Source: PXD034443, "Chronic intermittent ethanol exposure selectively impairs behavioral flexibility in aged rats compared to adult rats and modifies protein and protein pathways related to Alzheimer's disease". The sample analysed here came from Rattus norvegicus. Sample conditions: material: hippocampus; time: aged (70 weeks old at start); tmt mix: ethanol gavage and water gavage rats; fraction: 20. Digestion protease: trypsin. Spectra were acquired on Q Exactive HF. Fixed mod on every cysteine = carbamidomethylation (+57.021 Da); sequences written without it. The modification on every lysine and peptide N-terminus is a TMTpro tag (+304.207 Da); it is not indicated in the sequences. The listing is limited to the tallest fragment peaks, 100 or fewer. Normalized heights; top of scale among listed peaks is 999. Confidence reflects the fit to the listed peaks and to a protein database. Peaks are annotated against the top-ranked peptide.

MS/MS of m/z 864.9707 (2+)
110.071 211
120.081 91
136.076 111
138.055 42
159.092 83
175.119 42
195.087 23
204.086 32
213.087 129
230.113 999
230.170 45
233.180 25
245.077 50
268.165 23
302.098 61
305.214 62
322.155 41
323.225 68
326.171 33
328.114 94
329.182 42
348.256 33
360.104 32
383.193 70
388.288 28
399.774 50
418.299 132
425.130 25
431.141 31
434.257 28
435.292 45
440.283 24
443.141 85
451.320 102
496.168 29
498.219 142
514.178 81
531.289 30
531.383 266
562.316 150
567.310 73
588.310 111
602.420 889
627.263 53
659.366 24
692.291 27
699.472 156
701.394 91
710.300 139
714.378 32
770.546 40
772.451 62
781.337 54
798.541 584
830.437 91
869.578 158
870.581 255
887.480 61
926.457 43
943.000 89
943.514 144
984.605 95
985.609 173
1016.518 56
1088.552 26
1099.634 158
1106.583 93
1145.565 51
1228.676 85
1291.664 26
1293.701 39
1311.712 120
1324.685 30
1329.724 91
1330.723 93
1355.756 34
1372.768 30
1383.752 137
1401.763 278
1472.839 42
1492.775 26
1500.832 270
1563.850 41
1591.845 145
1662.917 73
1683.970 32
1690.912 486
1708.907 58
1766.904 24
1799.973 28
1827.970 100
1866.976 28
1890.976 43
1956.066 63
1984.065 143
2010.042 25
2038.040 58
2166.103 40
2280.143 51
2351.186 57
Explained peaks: 230.113 is y2, 329.182 is y3, 418.299 is b1, 531.383 is b2, 602.420 is b3, 699.472 is b4, 798.541 is b5, 869.578 is b6, 984.605 is b7, 1099.634 is b8, 1228.676 is b9, 1329.724 is b10, 213.087 is y2-NH3, 383.193 is y4-NH3, 1311.712 is b10-H2O, 770.546 is a5, 268.165 is APV internal, 302.098 is ADD internal, 360.104 is DDE internal, 431.141 is ADDE internal, 498.219 is PVADD internal, 627.263 is PVADDE internal, 305.214 is intact tag, 1330.723 is b10+i
Best hit: LIAPVADDETAVPN (99%)
Mods: only the fixed ones
Molecular formula: C70[13C]7H126N16[15N]2O26
Monoisotopic mass: 1727.9266 Da
Precursor error: +0.1 ppm
Matched intensity: 44%
Bond coverage: 12 of 13
From protein: L-lactate dehydrogenase B chain (Ldhb, P42123)
Species: Rattus norvegicus
Precursor neutral mass: 1727.927 Da